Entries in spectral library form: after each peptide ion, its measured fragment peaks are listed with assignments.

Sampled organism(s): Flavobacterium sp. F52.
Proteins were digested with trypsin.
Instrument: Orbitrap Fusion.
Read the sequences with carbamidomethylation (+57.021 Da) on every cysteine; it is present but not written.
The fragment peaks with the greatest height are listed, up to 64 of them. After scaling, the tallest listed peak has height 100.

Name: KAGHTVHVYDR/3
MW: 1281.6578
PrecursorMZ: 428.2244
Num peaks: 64
213.090 19
290.154 13
329.193 18
343.212 17
343.701 14
345.176 21 y5^2+
352.204 17
356.688 20
373.165 11
390.211 20
394.892 15
398.886 17
403.549 18
407.720 14
408.884 16
422.216 13 parent-H2O^3+
422.551 14 parent-NH3^3+
422.882 19 parent-NH3^3+ M+1
435.208 12
439.252 20
449.696 12
453.217 30 y3
454.214 16
472.231 14
476.243 12
478.266 17
482.234 15
483.242 17
491.744 13
498.253 16
504.752 16 y8-H2O^2+
508.277 14
509.654 28
510.217 15
513.767 27 y8^2+
514.258 18
515.217 14
519.231 14
521.793 12
522.211 13
527.922 14
532.258 13
533.260 19 y9-H2O^2+
542.267 41 y9^2+
552.271 37 y4
556.303 12
568.774 43 y10-H2O^2+
573.261 18
577.787 100 y10^2+
578.280 44
583.793 17
594.329 28 b6
603.298 16
603.344 16
635.397 18
638.303 15
668.328 16
689.330 54 y5
704.848 15
708.320 20
726.374 15
788.417 33 y6
852.401 14
889.455 35 y7
Match probability: 0.99

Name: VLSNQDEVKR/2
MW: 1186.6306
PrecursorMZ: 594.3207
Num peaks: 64
213.163 3 b2
245.076 1 int(DE)
295.104 1
300.193 5 b3
303.213 4 y2
315.165 1 y5-NH3^2+
323.683 1 y5^2+
330.146 1
332.198 1
378.704 1 y6-H2O^2+
379.699 2
387.707 1 y6^2+
396.224 3 b4-H2O
402.283 6 y3
414.236 2 b4
419.697 1
427.209 2
427.712 3
428.140 2
431.258 2
436.216 2 y7-NH3^2+
444.730 8 y7^2+
446.169 1
471.220 4
479.239 5 y8-H2O^2+
479.733 9 y8-NH3^2+
488.244 42 y8^2+
493.234 1
493.736 3
525.265 2 b5-NH3
527.263 2
527.770 2
529.274 1
531.323 18 y4
535.781 5 y9-H2O^2+
536.275 8 y9-NH3^2+
542.297 2 b5
543.290 1
544.786 42 y9^2+
568.295 1
574.209 1
576.802 4
585.312 11 parent-H2O^2+
585.812 11 parent-NH3^2+
628.333 1 y5-H2O
646.350 27 y5
656.332 1
756.401 1 y6-H2O
757.380 6 y6-NH3
772.345 1
774.407 28 y6
786.366 2 b7
831.403 1
871.424 4 y7-NH3
888.450 25 y7
899.417 2
941.436 1
957.482 2 y8-H2O
958.456 20 y8-NH3
975.482 100 y8
986.459 1
1071.549 2 y9-NH3
1088.567 9 y9
1099.536 1
Match probability: 0.99

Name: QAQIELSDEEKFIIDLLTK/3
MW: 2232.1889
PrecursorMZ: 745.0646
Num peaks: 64
311.136 64 b3-NH3
407.192 6
413.217 8
424.218 11 b4-NH3
441.240 7 b4
460.758 7
474.328 7 y4
502.264 6
546.345 7
552.279 10 b5-H2O
553.257 33 b5-NH3
589.355 7 y5
590.305 8
598.654 7
604.329 8
610.884 7
618.325 6
627.300 15 b11-H2O^2+
637.020 9
651.315 7
658.933 8
666.346 8 b6-NH3
667.292 6
673.031 6
678.697 28
683.335 11
683.379 9 b6
693.341 7
697.373 11
702.444 8 y6
705.673 11
707.371 6
722.706 12
731.297 7
732.916 14
733.388 7
734.388 13
739.064 100 parent-H2O^3+
747.216 7
765.316 8
767.408 6 y13-NH3^2+
773.419 6
775.928 22 y13^2+
776.416 49
802.328 7
816.509 11
832.467 17 y14^2+
832.961 39
843.439 7
850.385 6
871.442 7 b15-H2O^2+
874.952 8
887.980 9 y15-H2O^2+
896.981 52 y15^2+
922.465 6
935.507 8
951.442 6
953.521 63 y16^2+
979.957 10
980.534 6
1017.547 14 y17^2+
1018.053 28 y17^2+ M+1
1053.064 8 y18^2+
1053.574 12 y18^2+ M+1
Match probability: 0.99

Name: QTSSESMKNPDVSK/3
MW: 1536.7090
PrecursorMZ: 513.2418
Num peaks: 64
333.212 22 y3
351.131 11
394.218 8 y7^2+
398.152 7
399.188 8 int(PDVS)
426.198 6 int(NPDV)
448.240 19 y4
450.180 7
459.742 9 y8^2+
460.237 6
486.174 6
488.211 12 b9-H2O^2+
488.706 13 b9-NH3^2+
495.559 8
495.893 15
501.239 14
501.565 37
502.235 13
503.257 19 y9^2+
507.240 70 parent-H2O^3+
527.278 8 y5-H2O
533.219 6 b5
545.291 92 y5
554.287 8
558.769 18 y10-H2O^2+
559.265 21 y10-NH3^2+
567.776 42 y10^2+
573.247 8
581.751 6
584.230 15
585.218 6
586.240 9
590.259 6
594.251 30 b11-H2O^2+
602.239 22 b6-H2O
602.290 10 y11-H2O^2+
602.775 12 y11-NH3^2+
603.234 10
603.275 17 y11-NH3^2+ M+1
611.290 67 y11^2+
620.252 8 b6
641.316 6
644.289 8
645.804 11 y12-H2O^2+
646.299 15 y12-NH3^2+
654.807 79 y12^2+
655.307 100 y12^2+ M+1
659.332 58 y6
668.304 6
673.296 6
684.874 6
696.326 6 y13-H2O^2+
696.824 10 y13-NH3^2+
701.402 12
705.288 7
705.333 31 y13^2+
705.831 34 y13^2+ M+1
715.269 8
733.287 10 b7-H2O
760.839 6
787.426 31 y7
861.383 11 b8-H2O
976.403 9 b9-NH3
1006.505 6
Match probability: 0.99

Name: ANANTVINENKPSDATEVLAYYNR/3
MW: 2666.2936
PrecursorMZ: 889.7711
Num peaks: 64
371.169 11 b4
452.222 19 y3
454.204 17 b5-H2O
472.211 36 b5
536.246 13
553.272 9 b6-H2O
554.251 21 b6-NH3
555.264 10
571.279 25 b6
615.286 73 y4
668.329 8 b13-H2O^2+
684.368 20 b7
686.322 100 y5
735.354 8
749.861 17 y13^2+
750.362 18 y13^2+ M+1
770.373 20 b15^2+
793.391 9
799.408 98 y6
812.889 9
814.410 13
821.404 12
828.405 9
830.378 10
869.411 9
870.927 15 y15^2+
872.932 9
876.406 8 b17-H2O^2+
876.906 14 b17-NH3^2+
877.762 8
878.090 14
878.439 8
880.385 8
883.102 17
883.764 51 parent-H2O^3+
891.415 77
892.074 28
892.118 16
893.102 15
893.462 18
894.757 12
895.433 13
898.479 20 y7
921.453 8
926.450 21 b18-NH3^2+
927.436 18 b9
934.951 52 b18^2+
935.447 89 y16^2+
983.479 11 y17-H2O^2+
991.489 33 b19^2+
991.993 53 b19^2+ M+1
992.479 51 y17^2+
1027.016 17 b20^2+
1027.031 23
1027.516 28 y8
1040.998 10
1049.012 67 y18^2+
1098.544 18 y19^2+
1109.041 19
1129.562 10
1149.070 18 y20^2+
1206.584 19
1242.111 11
1243.085 11
Match probability: 0.99